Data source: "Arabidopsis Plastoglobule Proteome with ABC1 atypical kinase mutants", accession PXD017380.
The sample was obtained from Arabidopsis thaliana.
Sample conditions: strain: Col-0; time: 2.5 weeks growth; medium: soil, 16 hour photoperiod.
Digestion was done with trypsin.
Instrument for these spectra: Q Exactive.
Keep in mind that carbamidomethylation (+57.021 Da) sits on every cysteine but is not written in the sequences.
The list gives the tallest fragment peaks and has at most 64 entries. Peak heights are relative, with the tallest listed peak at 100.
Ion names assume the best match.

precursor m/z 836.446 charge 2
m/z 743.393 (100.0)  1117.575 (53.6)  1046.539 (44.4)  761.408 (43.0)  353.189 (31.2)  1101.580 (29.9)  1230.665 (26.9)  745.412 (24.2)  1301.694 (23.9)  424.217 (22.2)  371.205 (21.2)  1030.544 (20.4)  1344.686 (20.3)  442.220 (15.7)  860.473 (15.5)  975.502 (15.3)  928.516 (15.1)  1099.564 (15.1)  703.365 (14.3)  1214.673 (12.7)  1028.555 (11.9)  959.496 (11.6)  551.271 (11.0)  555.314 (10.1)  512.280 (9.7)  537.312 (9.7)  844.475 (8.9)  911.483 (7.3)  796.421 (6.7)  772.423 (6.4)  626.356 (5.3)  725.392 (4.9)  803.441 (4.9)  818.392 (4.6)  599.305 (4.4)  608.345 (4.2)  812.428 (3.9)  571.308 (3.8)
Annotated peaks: no assignments
Call: unassigned